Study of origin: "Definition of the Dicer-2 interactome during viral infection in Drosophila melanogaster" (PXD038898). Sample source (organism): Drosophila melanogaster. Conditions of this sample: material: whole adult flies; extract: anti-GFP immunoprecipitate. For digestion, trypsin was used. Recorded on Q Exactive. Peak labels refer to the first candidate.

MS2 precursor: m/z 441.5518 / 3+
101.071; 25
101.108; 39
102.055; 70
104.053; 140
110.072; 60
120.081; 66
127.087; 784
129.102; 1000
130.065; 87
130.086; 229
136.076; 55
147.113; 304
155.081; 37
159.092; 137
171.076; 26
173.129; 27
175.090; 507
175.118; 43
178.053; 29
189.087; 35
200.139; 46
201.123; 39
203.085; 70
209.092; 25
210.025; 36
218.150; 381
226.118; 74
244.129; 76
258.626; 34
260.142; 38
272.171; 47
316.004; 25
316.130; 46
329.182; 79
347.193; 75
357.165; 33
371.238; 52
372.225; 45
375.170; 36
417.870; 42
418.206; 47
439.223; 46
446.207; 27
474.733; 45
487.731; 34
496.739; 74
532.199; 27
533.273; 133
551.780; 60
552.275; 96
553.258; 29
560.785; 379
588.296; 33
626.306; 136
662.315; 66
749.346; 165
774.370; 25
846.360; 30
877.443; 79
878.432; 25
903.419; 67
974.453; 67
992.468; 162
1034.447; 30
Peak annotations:
147.113 y1
218.150 y2
347.193 y3
533.273 y4
662.315 y5
749.346 y6
877.443 y7
439.223 y7 2+
992.468 y8
496.739 y8 2+
560.785 y9 2+
626.306 y10 2+
417.870 y10 3+
203.085 b2
446.207 b4
553.258 b9 2+
129.102 y1-H2O
130.086 y1-NH3
200.139 y2-H2O
201.123 y2-NH3
329.182 y3-H2O
258.626 y4-NH3 2+
974.453 y8-H2O
487.731 y8-H2O 2+
551.780 y9-H2O 2+
552.275 y9-NH3 2+
175.090 a2
244.129 KD internal
260.142 MK internal
316.130 EW internal
372.225 KDK internal
375.170 MKD internal
101.108 imm K
102.055 imm E
104.053 imm M
159.092 imm W
418.206 y10 3+ M+1
Shortlist:
  AMKDKSEWEAK (prob. 0.99)
Intensity explained: 73%; Bond coverage: 10 of 10; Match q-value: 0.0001